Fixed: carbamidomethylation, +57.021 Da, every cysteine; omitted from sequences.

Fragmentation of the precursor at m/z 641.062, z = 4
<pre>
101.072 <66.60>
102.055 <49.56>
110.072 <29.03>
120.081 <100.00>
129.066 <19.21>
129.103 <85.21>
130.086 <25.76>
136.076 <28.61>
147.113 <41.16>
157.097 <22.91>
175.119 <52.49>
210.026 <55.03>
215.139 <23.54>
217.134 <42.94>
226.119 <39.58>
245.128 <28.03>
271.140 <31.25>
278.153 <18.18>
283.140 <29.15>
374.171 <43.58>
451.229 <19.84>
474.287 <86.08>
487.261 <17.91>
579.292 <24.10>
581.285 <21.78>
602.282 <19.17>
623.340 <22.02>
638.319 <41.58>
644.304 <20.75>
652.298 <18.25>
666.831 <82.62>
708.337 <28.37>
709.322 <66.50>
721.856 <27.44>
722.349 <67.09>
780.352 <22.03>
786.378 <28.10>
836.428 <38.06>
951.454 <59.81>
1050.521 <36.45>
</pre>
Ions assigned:
175.119  y1 +R
451.229  y3 +FE
226.119  y3^2+
579.292  y4 +Q
708.337  y5 +E
836.428  y6 +K
951.454  y7 +D
1050.521  y8 +V
638.319  y10^2+ +PQ
666.831  y11^2+ +G
602.282  y15^3+
157.097  b2 +VG
271.140  b3 +N
644.304  b6 +PFE
581.285  y9-NH3^2+
721.856  y12-H2O^2+
722.349  y12-NH3^2+
786.378  y13-NH3^2+
129.103  a2
217.134  int(PF-CO)
245.128  int(PF)
283.140  int(QGP)
374.171  int(PFE)
101.072  Q immonium
102.055  E immonium
120.081  F immonium
Match: VGNPFELDTQQGPQVDKEQFER - 99%
Bond coverage: 13 of 21
Source protein: Aldehyde dehydrogenase X, mitochondrial (ALDH1B1, P30837)
Protein's organism: Homo sapiens
Observed mass: 2560.219 Da
Stretches of unproven order: V1-G2, P4-E6, D8-Q11, P13-Q14, F20-E21

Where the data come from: The sample under study is from Homo sapiens. Sample details: material: liver tissue; method: LC-MS/MS, Q Exactive HF. Digestion was done with trypsin. How were the ions fragmented? By HCD.